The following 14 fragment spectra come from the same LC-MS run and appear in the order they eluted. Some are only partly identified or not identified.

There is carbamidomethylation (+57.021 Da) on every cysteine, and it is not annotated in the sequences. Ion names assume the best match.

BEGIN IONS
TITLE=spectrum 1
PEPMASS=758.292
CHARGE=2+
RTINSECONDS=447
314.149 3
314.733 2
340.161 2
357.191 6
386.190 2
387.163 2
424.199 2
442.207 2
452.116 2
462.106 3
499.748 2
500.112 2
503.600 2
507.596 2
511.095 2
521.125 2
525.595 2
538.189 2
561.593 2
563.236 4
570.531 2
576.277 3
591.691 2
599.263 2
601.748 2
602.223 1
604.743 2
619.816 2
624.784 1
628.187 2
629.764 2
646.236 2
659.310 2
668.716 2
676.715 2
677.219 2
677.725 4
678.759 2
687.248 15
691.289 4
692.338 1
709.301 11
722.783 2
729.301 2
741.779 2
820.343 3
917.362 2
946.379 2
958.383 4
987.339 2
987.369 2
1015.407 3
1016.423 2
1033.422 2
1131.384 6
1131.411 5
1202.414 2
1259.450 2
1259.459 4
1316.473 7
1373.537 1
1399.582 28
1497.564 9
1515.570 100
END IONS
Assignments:
prec	1515.57
y14++	687.25
prec-H3PO4++	709.30
y13	1316.47
y10	1131.38
y6	691.29
y5	576.28
b5	314.15
y7	820.34
b7	442.21
y11	1202.41
y12	1259.45
y15++	722.78
y8	987.34
y10-H3PO4	1033.42
b7-H2O	424.20
Sequences that fit:
#1 AAGGGAGSS[Phospho]EDDAQSR, probability 0.90
#2 AAGGGAGS[Phospho]SEDDAQSR, probability 0.05
The peaks do not settle the modification site.
Elemental formula: C53H87N20O30P | Backbone bonds with an ion: 11 of 15 | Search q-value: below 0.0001

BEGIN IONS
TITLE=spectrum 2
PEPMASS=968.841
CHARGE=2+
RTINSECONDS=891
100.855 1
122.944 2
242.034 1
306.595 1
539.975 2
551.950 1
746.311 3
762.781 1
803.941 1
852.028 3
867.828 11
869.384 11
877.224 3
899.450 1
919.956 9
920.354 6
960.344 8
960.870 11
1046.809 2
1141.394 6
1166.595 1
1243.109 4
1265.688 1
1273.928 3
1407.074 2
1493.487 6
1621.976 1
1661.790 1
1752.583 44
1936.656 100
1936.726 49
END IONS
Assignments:
prec	1936.66
y7-NH3	746.31
Sequences that fit:
#1 S[Phospho]PHSDVGCSS[Phospho]DEDGTVK, probability 0.15
#2 S[Phospho]PHSDVGCSSDEDGT[Phospho]VK, probability 0.15
#3 S[Phospho]PHSDVGCS[Phospho]SDEDGTVK, probability 0.15
#4 S[Phospho]PHS[Phospho]DVGCSSDEDGTVK, probability 0.05
The peaks do not settle the modification site.

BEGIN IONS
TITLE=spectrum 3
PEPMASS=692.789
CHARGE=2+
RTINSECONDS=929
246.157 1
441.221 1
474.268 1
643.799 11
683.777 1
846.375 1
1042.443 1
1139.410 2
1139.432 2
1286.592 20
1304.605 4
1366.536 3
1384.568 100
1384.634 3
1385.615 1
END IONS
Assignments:
prec	1384.57
prec-H3PO4++	643.80
b9	1139.41
y7	846.38
b4-H3PO4	441.22
y2	246.16
y4	474.27
prec-H2O++	683.78
Sequences that fit:
#1 SRS[Phospho]QPCDLDAR, probability 0.45
#2 S[Phospho]RSQPCDLDAR, probability 0.40
The peaks do not settle the modification site.

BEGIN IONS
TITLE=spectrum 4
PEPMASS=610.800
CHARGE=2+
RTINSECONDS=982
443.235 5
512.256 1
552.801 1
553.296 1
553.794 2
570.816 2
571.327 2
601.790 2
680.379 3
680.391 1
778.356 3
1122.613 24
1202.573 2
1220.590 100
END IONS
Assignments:
prec	1220.59
y5	443.24
b8-H3PO4	680.38
b8	778.36
prec-H2O++	601.79
y6-H3PO4	512.26
Sequences that fit:
#1 LGGGGLRS[Phospho]PGGGR, probability 0.60

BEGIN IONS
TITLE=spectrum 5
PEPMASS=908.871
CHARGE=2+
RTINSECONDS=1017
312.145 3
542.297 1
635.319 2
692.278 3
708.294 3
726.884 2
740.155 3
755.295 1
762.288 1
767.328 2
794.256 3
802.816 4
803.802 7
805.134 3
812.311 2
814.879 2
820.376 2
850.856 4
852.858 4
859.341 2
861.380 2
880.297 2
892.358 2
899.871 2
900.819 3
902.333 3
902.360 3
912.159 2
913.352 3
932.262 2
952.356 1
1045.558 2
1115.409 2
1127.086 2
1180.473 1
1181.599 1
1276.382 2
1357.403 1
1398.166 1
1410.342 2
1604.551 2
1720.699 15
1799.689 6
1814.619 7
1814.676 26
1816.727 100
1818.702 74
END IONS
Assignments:
prec	1816.73
y8	913.35
y7	812.31
prec-H2O++	899.87
y10	1115.41
y6	755.30
b7	542.30
Sequences that fit:
#1 LVSGGGACSDTGACT[Phospho]PAR, probability 0.90
Elemental formula: C67H114N23O30PS2 | Backbone bonds with an ion: 5 of 17 | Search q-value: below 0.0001

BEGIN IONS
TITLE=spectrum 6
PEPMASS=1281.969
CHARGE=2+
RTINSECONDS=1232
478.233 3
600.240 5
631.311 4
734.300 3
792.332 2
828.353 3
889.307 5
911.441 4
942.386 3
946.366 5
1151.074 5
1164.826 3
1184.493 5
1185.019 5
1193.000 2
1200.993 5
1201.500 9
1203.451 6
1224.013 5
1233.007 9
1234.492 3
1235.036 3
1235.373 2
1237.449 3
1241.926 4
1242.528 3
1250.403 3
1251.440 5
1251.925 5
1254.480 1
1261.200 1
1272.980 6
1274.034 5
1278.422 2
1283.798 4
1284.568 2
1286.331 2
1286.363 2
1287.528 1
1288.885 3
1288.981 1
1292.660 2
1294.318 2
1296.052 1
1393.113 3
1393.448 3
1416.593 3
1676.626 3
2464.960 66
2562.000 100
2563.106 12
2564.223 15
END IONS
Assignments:
prec-H3PO4++	1233.01
prec-H2O++	1272.98
y6	600.24
b7	889.31
y7-H3PO4	631.31
y8	828.35
y9	942.39
b4	478.23
y12	1287.53
Sequences that fit:
#1 SKFDS[Phospho]DEEEEDTENVEAAS[Phospho]SGK, probability 0.35
#2 SKFDS[Phospho]DEEEEDTENVEAASS[Phospho]GK, probability 0.35
#3 S[Phospho]KFDSDEEEEDTENVEAAS[Phospho]SGK, probability 0.10
#4 S[Phospho]KFDSDEEEEDTENVEAASS[Phospho]GK, probability 0.10
The peaks do not settle the modification site.

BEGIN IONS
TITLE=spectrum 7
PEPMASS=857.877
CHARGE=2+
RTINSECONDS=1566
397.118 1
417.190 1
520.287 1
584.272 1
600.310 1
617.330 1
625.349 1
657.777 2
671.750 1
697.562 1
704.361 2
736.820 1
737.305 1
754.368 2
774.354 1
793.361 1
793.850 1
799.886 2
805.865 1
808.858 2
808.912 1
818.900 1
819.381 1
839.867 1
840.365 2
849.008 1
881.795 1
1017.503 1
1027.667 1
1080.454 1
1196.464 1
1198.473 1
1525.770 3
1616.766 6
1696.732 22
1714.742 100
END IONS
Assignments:
y6	704.36
y5	617.33
y12++	736.82
y5-NH3	600.31
y9	1017.50
y4	520.29
y13++	793.36
Sequences that fit:
#1 EIKCS[Phospho]PSESPLMEK, probability 0.90
Elemental formula: C68H116N17O28PS2 | Backbone bonds with an ion: 6 of 13 | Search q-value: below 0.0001

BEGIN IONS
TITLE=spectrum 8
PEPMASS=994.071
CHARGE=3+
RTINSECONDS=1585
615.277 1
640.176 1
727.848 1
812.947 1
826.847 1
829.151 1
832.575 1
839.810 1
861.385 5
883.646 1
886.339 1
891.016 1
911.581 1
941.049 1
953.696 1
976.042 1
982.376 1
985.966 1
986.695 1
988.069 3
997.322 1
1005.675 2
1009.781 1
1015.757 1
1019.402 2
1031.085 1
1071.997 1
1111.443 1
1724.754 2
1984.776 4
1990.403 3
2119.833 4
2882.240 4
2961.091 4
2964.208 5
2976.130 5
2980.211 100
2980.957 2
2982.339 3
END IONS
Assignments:
prec	2980.21
y8	861.39
b20	2119.83
prec-H2O+++	988.07
y15	1724.75
y20++	1111.44
Sequences that fit:
#1 ALEEGDGSVSGSS[Phospho]PRSDIS[Phospho]QPASQDGMR, probability 0.15
#2 ALEEGDGSVSGSS[Phospho]PRS[Phospho]DISQPASQDGMR, probability 0.05
#3 ALEEGDGSVS[Phospho]GSSPRSDIS[Phospho]QPASQDGMR, probability 0.05
#4 ALEEGDGSVSGS[Phospho]SPRSDIS[Phospho]QPASQDGMR, probability 0.05
The peaks do not settle the modification site.

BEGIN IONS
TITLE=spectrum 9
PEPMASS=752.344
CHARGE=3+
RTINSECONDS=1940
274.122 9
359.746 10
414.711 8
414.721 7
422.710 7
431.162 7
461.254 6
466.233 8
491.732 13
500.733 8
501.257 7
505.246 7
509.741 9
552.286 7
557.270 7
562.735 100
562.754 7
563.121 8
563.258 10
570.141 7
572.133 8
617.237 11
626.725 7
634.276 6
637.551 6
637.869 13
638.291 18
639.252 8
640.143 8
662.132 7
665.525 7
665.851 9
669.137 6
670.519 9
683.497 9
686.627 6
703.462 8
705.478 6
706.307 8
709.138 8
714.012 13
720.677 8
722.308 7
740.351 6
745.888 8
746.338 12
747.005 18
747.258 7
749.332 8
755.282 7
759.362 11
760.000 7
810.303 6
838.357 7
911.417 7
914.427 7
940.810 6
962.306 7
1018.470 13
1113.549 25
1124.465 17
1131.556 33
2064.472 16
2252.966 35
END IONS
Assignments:
y10++	562.74
b10	1131.56
b10-H2O	1113.55
y10	1124.47
b9	1018.47
prec-H2O+++	746.34
y7	759.36
b5-NH3	617.24
b9++	509.74
y13++	706.31
b9-H2O++	500.73
b7++	422.71
b8-NH3	914.43
y5-H2O	557.27
b5	634.28
Sequences that fit:
#1 RAQT[Phospho]PPISSLPTS[Phospho]PSDEVGR, probability 0.80

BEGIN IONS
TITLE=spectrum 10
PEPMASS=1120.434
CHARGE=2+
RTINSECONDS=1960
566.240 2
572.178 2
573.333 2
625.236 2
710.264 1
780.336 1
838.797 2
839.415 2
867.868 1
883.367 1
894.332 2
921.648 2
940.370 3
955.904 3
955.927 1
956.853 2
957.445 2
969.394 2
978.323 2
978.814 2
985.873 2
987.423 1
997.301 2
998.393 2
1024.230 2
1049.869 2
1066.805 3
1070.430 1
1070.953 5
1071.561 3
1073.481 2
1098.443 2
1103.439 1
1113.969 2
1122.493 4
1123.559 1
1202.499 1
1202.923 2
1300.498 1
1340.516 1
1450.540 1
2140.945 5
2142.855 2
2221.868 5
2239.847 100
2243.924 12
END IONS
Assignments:
prec	2239.85
b9	940.37
b6	625.24
y10	1300.50
y8-NH3	987.42
y10-H3PO4	1202.50
Sequences that fit:
#1 GMGDTYSEVS[Phospho]ENSESWEPR, probability 0.30
#2 GMGDTYSEVSENSES[Phospho]WEPR, probability 0.15
#3 GMGDTYSEVSENS[Phospho]ESWEPR, probability 0.15
The peaks do not settle the modification site.

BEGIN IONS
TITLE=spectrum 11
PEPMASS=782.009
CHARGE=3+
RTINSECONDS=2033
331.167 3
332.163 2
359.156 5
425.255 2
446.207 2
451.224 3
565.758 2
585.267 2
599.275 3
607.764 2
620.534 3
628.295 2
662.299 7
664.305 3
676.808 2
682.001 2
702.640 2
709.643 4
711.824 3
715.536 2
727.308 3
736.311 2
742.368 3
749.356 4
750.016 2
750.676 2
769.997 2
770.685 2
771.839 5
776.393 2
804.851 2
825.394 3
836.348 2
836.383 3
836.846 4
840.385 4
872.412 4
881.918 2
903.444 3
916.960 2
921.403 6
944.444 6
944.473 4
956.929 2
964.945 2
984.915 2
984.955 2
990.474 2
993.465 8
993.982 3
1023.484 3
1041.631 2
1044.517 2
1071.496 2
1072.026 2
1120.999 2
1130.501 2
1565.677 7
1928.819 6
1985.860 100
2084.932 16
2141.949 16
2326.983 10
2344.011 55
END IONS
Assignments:
y18	1985.86
prec	2344.01
y19	2084.93
y20	2141.95
y18-H3PO4++	944.44
y17	1928.82
y16++	921.40
b4	359.16
y13++	771.84
y14++ iso1	836.85
y16-H3PO4++	872.41
prec-H3PO4+++	749.36
b16-NH3++	836.38
y12-H2O++	727.31
y19-H3PO4++	993.98
b12	1130.50
y14++	836.35
y10++	607.76
y12++	736.31
b18++	984.92
y20++	1071.50
Sequences that fit:
#1 DSGVGSGLEAQESWERLS[Phospho]DGGK, probability 0.55
#2 DSGVGSGLEAQES[Phospho]WERLSDGGK, probability 0.35
The peaks do not settle the modification site.

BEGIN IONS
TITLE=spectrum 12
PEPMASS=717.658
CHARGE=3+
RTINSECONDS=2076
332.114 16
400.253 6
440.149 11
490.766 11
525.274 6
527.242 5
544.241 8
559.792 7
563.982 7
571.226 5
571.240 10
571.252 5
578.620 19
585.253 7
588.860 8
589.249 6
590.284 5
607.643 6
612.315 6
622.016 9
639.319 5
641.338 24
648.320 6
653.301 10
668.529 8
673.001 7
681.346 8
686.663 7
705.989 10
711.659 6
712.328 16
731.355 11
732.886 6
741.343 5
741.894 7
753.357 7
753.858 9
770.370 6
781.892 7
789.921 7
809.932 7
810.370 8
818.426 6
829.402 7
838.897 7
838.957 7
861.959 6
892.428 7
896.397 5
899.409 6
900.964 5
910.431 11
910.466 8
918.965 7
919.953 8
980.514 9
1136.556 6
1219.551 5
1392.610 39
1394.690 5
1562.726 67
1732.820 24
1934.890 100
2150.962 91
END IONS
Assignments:
y18	1934.89
prec	2150.96
y14	1562.73
y12	1392.61
y5	641.34
y16	1732.82
b3	332.11
y17++	910.43
y8++	490.77
b6-H2O	571.24
y11++	653.30
y13++ iso1	753.86
y8	980.51
y18-H3PO4++	918.97
y13++	753.36
y15-H2O++	829.40
b6	589.25
prec-H2O+++	711.66
y9-H3PO4++	525.27
y14-H3PO4++	732.89
b10-H2O	899.41
y10-H3PO4	1136.56
b8-H2O	741.34
Sequences that fit:
#1 SEDSGIGLSASS[Phospho]PELSEHLR, probability 0.98
Elemental formula: C85H140N25O38P | Backbone bonds with an ion: 9 of 19

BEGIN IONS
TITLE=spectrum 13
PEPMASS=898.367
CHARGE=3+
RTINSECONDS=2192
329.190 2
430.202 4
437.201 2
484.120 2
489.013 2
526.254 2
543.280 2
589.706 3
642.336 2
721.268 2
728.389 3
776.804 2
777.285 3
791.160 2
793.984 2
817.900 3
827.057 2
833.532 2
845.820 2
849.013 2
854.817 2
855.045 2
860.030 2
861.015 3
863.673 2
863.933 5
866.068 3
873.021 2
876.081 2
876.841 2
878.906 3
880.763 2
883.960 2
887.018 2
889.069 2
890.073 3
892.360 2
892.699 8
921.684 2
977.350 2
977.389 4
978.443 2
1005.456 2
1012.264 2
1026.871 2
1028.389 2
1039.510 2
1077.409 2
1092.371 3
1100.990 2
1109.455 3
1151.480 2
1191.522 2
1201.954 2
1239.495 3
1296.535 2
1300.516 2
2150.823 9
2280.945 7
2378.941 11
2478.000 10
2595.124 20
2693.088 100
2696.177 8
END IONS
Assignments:
prec	2693.09
y19	2378.94
y20	2478.00
y17	2150.82
prec-NH3+++	892.70
y19-H3PO4	2280.95
y16-H3PO4++	977.39
b4	430.20
y20++	1239.50
prec-H2O+++	892.36
b5-NH3	526.25
b5	543.28
b18-H2O++	1077.41
b14-NH3++	854.82
b20-H3PO4++	1151.48
Sequences that fit:
#1 NTVDLVTTCHIHS[Phospho]S[Phospho]SDDEIDFK, probability 0.20
#2 NTVDLVTTCHIHS[Phospho]SS[Phospho]DDEIDFK, probability 0.20
#3 NTVDLVTTCHIHSS[Phospho]S[Phospho]DDEIDFK, probability 0.15
#4 NTVDLVT[Phospho]TCHIHS[Phospho]SSDDEIDFK, probability 0.10
The peaks do not settle the modification site.

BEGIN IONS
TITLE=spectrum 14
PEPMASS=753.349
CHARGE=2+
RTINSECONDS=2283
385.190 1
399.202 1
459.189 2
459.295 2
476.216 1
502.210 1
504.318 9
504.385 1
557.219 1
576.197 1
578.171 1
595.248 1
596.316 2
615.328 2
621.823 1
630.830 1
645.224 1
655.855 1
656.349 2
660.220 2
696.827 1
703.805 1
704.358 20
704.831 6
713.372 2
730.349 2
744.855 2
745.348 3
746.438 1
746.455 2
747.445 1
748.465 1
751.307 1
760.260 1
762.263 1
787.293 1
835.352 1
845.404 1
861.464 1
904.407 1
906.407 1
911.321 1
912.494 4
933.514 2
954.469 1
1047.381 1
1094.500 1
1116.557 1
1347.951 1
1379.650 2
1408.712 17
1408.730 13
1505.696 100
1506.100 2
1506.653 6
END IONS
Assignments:
prec-H3PO4++	704.36
y4	504.32
b5	645.22
y10-H3PO4	1116.56
b8-H3PO4	904.41
b6	760.26
b4-H3PO4	476.22
y7	861.46
y6	746.44
Sequences that fit:
#1 KYS[Phospho]DADIEPFLK, probability 0.85
Elemental formula: C66H101N14O24P | Backbone bonds with an ion: 3 of 11 | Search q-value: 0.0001

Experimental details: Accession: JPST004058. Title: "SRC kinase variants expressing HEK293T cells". Species sampled: Homo sapiens. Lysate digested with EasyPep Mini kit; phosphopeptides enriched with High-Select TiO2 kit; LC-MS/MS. Sample conditions: strain: HEK293T; material: cell lysate; extract: TiO2 phosphopeptide enrichment; genotype: GFP only (control). Cleavage enzyme: trypsin.